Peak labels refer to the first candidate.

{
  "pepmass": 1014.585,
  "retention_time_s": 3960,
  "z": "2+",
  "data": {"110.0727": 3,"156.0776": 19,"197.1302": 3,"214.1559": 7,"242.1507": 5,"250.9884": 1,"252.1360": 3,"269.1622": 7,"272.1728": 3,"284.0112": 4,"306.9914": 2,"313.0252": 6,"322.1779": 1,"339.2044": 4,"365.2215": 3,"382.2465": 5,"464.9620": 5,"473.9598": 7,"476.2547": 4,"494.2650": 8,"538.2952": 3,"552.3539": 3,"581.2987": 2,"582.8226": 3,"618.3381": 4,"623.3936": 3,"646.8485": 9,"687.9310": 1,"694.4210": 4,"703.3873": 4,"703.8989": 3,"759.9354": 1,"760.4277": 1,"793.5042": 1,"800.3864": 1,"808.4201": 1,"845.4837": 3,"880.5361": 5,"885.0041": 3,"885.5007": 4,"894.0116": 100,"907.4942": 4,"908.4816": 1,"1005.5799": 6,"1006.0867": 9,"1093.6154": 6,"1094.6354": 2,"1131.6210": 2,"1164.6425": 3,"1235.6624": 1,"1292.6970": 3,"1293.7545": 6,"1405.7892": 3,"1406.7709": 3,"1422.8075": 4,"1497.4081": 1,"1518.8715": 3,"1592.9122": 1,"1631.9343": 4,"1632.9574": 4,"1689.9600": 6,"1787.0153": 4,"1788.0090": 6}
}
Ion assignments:
156.0776	y1 +H
269.1622	y2 +L
382.2465	y3 +L
552.3539	y5 +GI
623.3936	y6 +A
694.4210	y7 +A
793.5042	y8 +V
880.5361	y9 +S
1293.7545	y13
1422.8075	y14 +E
1592.9122	y16 +GL
1689.9600	y17 +P
845.4837	y17²⁺
1787.0153	y18 +P
894.0116	y18²⁺
242.1507	b2 +QL
339.2044	b3 +P
1235.6624	b12
1405.7892	b14 +VA
703.3873	y14-NH3²⁺
1518.8715	y15-NH3
759.9354	y15-NH3²⁺
885.0041	y18-H2O²⁺
885.5007	y18-NH3²⁺
322.1779	b3-NH3
476.2547	b5-NH3
1131.6210	b11-NH3
214.1559	a2
1005.5799	precursor-H2O²⁺
252.1360	int. PPG
365.2215	int. LPPG
494.2650	int. PPGLE
581.2987	int. PPGLES
110.0727	Imm-H
1006.0867	precursor-H2O²⁺ iso1
1788.0090	y18 iso1
Proposed peptide: QLPPGLESLNVSVAAGILLH, secure
Formula: C92H154N24O27 | Intensity explained: 74% | Bonds covered: 13 of 19 | Source protein: rRNA methyltransferase 1, mitochondrial (MRM1, Q6IN84) | Measured neutral mass: 2027.155 Da | Order taken from the database: Q1-L2, G5-L6, S8-V11, G16-I17

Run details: Taxon: Homo sapiens. Fragmentation | HCD.